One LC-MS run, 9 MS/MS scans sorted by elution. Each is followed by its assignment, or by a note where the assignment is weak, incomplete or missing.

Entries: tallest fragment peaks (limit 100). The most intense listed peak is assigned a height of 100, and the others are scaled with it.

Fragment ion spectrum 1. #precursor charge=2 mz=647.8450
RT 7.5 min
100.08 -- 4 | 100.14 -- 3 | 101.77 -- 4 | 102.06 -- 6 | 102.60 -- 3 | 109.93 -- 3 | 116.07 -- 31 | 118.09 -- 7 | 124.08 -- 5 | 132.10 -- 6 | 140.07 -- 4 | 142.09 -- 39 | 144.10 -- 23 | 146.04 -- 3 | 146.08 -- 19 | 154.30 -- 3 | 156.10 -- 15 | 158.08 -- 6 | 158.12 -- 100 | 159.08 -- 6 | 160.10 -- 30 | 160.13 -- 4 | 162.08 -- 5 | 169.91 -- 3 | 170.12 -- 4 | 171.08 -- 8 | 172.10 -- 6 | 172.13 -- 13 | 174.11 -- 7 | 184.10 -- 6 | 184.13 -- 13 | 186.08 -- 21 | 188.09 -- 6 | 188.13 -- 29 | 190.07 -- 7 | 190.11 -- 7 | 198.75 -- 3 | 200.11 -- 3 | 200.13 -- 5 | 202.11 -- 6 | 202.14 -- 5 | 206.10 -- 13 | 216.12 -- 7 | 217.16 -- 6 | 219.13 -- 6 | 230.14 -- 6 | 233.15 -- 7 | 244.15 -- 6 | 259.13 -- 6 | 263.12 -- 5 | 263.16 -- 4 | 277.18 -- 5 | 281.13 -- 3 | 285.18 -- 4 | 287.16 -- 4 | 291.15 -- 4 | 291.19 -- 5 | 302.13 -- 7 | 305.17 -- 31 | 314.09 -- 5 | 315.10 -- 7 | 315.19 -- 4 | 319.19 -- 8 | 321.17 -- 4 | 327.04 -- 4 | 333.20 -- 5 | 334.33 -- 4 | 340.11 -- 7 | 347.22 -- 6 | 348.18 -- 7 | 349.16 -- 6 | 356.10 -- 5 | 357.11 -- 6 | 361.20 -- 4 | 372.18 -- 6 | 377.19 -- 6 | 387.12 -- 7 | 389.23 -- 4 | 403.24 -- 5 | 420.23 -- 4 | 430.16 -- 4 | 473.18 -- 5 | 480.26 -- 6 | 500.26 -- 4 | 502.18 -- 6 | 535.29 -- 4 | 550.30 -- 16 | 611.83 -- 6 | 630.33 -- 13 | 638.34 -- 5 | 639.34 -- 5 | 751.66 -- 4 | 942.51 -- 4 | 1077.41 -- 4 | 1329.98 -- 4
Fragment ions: none
Likeliest peptide: no confident match

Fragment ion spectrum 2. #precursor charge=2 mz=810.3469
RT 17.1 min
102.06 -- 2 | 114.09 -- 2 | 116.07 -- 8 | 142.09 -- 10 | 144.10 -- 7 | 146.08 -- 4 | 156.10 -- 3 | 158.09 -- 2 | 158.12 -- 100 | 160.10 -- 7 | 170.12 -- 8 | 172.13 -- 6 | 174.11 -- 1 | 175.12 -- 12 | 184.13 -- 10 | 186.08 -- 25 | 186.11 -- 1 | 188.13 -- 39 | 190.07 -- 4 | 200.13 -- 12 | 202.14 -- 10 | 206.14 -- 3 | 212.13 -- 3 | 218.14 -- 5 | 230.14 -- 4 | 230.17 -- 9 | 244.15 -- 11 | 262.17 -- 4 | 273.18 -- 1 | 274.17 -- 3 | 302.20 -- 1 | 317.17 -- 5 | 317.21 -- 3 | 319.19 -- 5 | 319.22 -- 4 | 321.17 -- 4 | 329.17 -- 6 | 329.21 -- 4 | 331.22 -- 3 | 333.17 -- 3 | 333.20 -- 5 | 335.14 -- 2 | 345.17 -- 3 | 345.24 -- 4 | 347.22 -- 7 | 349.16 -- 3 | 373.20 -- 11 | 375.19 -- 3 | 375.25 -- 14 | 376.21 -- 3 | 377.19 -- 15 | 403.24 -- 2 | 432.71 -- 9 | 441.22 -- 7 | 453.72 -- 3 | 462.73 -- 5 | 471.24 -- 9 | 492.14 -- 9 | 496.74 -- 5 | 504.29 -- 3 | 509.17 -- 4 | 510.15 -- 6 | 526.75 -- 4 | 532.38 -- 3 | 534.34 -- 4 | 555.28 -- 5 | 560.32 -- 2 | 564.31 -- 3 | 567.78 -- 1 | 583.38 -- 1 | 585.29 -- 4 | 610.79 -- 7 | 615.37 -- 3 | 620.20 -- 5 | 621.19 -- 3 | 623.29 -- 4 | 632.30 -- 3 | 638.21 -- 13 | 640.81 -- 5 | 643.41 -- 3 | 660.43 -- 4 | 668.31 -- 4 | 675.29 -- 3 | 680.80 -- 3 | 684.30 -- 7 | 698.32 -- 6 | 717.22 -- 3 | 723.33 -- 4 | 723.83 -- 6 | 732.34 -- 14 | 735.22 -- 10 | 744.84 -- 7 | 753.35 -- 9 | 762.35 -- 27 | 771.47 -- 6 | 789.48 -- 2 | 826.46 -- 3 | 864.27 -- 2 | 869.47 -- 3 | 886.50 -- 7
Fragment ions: none
Likeliest peptide: not identified

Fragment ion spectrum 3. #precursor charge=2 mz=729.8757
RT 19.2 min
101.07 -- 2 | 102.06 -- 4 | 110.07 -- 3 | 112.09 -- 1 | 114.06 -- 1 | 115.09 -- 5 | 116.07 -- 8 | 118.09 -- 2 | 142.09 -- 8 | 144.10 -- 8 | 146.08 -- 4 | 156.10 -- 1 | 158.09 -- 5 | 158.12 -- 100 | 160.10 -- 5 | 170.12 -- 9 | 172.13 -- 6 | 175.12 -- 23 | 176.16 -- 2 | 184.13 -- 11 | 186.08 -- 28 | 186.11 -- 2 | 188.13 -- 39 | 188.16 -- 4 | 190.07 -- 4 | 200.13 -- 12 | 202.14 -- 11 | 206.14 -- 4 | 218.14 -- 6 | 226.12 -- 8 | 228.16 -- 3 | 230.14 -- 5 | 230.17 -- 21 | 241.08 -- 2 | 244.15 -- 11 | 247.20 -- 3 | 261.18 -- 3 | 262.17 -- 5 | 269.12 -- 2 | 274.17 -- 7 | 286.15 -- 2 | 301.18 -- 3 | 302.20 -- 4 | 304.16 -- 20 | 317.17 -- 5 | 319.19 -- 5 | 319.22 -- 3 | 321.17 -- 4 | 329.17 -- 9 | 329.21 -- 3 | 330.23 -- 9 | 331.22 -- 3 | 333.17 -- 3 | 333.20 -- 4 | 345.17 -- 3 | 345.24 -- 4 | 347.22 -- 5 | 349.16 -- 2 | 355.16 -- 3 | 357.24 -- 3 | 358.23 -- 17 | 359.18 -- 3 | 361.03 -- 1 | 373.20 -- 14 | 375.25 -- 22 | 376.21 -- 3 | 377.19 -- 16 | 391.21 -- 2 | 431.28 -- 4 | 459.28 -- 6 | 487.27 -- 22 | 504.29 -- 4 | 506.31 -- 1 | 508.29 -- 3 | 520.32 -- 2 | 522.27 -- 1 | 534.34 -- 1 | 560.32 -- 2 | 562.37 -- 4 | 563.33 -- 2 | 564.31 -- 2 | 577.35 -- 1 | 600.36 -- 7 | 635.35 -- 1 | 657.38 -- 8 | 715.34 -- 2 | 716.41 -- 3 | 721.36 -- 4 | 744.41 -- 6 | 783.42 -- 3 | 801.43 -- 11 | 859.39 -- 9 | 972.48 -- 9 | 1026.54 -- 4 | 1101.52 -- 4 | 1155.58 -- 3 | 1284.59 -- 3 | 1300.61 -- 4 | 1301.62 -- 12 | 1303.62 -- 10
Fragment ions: 175.12 y1 +R | 304.16 y2 +E | 715.34 y6 | 859.39 y8 +GS | 972.48 y9 +L | 1101.52 y10 +E | 358.23 b1 +[TMT6plex]-Q | 487.27 b2 +E | 600.36 b3 +L | 657.38 b4 +G | 744.41 b5 +S | 801.43 b6 +G | 1026.54 b8 +PQ | 1155.58 b9 +E | 158.09 y1-NH3 | 286.15 y2-H2O | 783.42 b6-H2O | 330.23 a1 | 459.28 a2 | 716.41 a5 | 721.36 parent-NH3^2+ | 355.16 int(PQE) | 101.07 immonium Q | 102.06 immonium E | 112.09 immonium R-NH3 | 230.17 tag ion
Likeliest peptide: [TMT6plex]-QELGSGPQEER [99%]

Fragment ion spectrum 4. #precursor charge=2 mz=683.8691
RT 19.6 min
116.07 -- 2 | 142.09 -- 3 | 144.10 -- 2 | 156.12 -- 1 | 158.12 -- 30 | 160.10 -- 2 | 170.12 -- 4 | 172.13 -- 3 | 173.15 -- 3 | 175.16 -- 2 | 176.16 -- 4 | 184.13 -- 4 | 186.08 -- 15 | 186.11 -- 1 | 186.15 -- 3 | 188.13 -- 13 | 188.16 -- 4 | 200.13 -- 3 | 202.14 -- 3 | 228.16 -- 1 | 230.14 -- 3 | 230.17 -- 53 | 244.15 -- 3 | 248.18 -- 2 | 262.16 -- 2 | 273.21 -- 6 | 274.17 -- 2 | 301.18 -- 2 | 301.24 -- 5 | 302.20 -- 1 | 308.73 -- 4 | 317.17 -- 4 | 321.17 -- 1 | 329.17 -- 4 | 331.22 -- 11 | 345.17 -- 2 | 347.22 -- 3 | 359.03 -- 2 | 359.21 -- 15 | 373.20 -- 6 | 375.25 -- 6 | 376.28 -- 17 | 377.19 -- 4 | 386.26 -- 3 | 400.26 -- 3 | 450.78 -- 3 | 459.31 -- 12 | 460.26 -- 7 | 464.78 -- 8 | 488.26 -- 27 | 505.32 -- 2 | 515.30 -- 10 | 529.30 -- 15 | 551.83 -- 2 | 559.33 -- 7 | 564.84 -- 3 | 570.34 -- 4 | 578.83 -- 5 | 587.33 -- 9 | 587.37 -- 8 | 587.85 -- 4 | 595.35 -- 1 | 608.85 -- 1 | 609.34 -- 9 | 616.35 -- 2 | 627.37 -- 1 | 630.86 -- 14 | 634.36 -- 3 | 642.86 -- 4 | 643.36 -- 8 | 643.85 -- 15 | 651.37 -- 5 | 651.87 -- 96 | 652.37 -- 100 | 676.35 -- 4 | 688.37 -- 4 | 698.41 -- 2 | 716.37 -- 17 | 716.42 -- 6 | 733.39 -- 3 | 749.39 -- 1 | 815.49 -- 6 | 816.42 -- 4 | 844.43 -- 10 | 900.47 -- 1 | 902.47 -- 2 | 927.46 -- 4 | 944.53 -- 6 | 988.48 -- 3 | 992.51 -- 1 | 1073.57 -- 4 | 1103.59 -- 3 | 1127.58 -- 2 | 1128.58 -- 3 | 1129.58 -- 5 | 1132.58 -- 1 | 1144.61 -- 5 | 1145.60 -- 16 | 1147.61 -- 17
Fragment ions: 376.28 y1 +K[TMT6plex] | 651.37 y3 +QM[Oxidation] | 359.21 b1 +[TMT6plex]-E | 488.26 b2 +E | 587.33 b3 +V | 716.37 b4 +E | 844.43 b5 +Q | 459.31 y2-CH4SO | 587.37 y3-CH4SO | 716.42 y4-CH4SO | 815.49 y5-CH4SO | 944.53 y6-CH4SO | 331.22 a1 | 460.26 a2 | 559.33 a3 | 688.37 a4 | 651.87 parent-CH4SO^2+ | 230.17 tag ion | 652.37 parent-CH4SO^2+ isotope
Likeliest peptide: [TMT6plex]-EEVEQM[Oxidation]K[TMT6plex] [65%]

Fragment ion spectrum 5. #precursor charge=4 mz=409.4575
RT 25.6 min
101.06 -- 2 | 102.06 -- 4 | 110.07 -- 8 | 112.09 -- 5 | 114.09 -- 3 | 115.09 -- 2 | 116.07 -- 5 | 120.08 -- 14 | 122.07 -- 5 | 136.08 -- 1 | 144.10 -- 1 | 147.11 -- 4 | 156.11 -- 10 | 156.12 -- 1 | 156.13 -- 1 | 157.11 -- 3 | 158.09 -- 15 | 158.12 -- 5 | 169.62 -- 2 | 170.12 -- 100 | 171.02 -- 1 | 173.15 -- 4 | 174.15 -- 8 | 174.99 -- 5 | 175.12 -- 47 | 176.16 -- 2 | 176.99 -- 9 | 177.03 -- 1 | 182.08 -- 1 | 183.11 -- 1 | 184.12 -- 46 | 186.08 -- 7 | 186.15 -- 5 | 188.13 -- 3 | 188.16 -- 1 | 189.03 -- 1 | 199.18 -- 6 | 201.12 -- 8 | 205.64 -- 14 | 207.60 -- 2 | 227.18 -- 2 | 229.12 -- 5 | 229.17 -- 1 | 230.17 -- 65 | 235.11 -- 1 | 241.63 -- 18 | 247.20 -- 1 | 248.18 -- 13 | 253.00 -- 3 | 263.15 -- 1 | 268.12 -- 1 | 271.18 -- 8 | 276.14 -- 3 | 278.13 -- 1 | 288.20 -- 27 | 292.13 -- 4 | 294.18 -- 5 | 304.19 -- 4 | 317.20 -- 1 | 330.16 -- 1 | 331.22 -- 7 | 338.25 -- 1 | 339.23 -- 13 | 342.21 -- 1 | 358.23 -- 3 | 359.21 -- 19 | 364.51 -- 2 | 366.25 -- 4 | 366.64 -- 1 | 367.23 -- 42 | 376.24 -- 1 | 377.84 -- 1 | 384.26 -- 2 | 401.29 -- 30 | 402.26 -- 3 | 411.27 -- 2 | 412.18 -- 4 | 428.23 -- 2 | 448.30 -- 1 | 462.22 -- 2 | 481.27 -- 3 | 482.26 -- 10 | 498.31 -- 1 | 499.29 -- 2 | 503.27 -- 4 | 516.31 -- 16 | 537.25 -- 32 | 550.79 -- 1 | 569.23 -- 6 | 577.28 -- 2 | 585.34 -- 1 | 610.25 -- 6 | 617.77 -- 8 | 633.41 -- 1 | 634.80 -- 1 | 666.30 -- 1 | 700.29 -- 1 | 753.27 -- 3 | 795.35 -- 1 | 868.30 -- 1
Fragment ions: none
Likeliest peptide: unidentified

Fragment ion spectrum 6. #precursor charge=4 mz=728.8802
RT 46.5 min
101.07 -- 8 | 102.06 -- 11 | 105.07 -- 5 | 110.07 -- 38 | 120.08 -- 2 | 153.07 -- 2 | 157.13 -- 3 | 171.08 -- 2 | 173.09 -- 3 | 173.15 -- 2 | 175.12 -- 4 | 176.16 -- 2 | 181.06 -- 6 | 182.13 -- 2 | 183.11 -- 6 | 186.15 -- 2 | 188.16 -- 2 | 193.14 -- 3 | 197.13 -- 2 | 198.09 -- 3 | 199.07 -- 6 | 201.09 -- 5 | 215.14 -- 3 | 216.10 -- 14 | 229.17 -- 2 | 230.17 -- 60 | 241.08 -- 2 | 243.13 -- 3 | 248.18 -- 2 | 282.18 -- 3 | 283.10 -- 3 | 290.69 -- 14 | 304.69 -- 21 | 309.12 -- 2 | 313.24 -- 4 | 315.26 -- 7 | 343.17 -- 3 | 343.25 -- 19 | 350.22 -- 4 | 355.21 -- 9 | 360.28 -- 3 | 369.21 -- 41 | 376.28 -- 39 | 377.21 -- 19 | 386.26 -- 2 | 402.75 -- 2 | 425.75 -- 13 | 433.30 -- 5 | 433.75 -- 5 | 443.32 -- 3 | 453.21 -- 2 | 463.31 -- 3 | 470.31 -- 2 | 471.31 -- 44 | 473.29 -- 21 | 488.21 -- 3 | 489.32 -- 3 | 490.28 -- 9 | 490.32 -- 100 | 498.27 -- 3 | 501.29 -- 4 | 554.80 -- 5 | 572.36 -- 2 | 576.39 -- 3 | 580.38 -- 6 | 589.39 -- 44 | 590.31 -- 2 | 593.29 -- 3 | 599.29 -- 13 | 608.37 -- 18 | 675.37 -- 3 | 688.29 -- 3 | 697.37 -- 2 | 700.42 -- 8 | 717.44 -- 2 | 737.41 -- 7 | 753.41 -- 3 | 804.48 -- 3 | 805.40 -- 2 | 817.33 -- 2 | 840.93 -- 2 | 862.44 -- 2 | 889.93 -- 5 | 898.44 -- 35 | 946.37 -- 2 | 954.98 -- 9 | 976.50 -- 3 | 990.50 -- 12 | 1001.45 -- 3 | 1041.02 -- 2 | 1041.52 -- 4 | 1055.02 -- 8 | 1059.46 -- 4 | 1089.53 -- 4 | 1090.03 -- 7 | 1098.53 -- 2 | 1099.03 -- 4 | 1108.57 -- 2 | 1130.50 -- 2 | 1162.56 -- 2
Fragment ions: none
Likeliest peptide: no peptide assigned

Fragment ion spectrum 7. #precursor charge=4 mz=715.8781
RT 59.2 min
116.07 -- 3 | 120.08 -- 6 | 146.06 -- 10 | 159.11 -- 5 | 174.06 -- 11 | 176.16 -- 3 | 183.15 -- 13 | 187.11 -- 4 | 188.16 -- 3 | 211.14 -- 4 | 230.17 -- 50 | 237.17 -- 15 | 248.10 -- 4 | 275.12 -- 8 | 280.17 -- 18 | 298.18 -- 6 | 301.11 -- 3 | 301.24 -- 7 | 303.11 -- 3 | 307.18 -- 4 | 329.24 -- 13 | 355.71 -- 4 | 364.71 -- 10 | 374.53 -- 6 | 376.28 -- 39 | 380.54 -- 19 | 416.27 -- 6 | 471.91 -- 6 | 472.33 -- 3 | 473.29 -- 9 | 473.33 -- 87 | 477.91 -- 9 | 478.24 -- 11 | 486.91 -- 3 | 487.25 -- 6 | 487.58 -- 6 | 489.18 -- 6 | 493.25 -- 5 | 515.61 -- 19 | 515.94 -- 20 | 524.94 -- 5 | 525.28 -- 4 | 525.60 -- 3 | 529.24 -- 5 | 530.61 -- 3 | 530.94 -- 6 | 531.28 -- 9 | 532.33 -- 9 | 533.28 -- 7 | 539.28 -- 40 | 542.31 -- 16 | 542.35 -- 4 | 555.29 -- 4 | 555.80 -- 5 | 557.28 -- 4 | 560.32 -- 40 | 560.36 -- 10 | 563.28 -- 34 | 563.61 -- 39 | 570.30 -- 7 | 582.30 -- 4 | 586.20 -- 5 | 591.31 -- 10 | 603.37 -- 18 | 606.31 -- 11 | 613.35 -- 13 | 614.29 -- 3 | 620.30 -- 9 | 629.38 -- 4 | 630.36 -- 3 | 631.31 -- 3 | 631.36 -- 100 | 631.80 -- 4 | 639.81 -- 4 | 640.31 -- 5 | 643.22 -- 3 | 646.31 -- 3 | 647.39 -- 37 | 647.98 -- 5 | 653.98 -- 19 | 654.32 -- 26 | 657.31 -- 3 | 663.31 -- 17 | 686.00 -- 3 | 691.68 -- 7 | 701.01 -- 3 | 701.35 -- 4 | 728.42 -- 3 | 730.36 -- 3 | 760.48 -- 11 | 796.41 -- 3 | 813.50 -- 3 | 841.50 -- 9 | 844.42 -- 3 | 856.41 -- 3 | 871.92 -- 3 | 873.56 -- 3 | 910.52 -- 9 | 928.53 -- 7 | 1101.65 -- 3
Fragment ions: none
Likeliest peptide: unassigned

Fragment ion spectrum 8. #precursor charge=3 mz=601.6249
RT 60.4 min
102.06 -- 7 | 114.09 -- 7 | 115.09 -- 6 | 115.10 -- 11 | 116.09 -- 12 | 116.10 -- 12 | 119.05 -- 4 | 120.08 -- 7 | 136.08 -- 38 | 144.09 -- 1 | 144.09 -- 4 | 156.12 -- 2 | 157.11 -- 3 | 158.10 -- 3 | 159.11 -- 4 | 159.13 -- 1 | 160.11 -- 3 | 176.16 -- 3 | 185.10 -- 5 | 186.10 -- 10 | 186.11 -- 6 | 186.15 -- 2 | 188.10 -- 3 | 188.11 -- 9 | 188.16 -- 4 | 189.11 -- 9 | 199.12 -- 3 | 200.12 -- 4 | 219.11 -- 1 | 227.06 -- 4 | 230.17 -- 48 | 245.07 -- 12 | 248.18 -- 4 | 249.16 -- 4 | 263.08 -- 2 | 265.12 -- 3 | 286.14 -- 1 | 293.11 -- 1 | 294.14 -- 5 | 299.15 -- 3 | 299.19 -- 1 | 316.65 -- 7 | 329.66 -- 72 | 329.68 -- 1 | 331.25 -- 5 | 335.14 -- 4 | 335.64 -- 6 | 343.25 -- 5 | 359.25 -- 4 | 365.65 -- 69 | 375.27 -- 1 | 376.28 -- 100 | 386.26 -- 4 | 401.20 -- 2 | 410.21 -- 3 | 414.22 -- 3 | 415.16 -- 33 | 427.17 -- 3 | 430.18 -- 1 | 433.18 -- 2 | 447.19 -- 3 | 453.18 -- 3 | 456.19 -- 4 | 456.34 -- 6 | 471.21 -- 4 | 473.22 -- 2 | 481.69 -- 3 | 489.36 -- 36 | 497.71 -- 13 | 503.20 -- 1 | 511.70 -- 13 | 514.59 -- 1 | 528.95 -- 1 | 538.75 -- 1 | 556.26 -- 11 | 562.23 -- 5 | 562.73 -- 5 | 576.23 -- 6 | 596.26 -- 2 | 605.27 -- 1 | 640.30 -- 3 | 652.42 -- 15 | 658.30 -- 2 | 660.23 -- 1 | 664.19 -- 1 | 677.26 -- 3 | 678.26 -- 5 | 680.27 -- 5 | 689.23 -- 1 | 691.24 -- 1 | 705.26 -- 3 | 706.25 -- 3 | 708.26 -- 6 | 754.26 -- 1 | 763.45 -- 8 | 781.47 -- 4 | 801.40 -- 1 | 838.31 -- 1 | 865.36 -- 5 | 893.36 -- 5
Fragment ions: none
Likeliest peptide: no peptide assigned

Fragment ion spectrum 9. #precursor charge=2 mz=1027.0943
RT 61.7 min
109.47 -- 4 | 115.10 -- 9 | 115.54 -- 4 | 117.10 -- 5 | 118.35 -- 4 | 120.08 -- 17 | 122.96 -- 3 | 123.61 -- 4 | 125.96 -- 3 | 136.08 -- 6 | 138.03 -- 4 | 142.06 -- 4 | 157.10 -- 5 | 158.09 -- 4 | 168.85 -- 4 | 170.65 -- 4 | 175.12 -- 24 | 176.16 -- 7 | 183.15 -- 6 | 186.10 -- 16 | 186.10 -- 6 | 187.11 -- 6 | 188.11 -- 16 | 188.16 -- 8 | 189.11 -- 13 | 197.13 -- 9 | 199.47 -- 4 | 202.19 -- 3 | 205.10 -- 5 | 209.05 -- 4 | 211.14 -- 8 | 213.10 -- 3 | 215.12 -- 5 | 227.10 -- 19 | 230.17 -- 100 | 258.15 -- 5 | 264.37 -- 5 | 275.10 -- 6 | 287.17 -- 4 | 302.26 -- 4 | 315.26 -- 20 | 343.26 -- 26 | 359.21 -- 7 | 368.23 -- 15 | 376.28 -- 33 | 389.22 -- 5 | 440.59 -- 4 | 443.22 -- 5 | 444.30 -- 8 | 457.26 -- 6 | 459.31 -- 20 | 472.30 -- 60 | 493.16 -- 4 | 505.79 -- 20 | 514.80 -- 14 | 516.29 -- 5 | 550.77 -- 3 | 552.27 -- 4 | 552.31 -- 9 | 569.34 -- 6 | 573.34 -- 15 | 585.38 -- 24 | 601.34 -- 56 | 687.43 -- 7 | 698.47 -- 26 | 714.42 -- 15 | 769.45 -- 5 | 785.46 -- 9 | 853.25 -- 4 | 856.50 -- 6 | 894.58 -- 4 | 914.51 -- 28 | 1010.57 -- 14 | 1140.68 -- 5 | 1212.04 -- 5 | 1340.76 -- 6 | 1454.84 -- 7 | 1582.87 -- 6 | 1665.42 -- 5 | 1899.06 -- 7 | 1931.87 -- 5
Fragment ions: 175.12 y1 +R | 569.34 y5 | 856.50 y8 +SSL | 343.26 b1 +[TMT6plex]-L | 472.30 b2 +E | 601.34 b3 +E | 714.42 b4 +I | 785.46 b5 +A | 914.51 b6 +E | 158.09 y1-NH3 | 368.23 y3-NH3 | 552.31 y5-NH3 | 315.26 a1 | 444.30 a2 | 573.34 a3 | 258.15 int(VAS) | 230.17 tag ion
Likeliest peptide: [TMT6plex]-LEEIAELVASSLPSPLR [95%]

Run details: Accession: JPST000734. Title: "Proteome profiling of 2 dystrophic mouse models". The biological material was derived from Mus musculus. Experimental condition: strain: C57BL/6 background; material: tibialis anterior muscle; health: mixed: healthy and Duchenne muscular dystrophy models; time: 80 weeks of age; multiplexed genotypes: wild type, mdx, mdx52 (3 mice each); fraction: IEF fraction 31. The sample was digested using trypsin. Fragmentation was carried out by HCD, with Q Exactive as the instrument.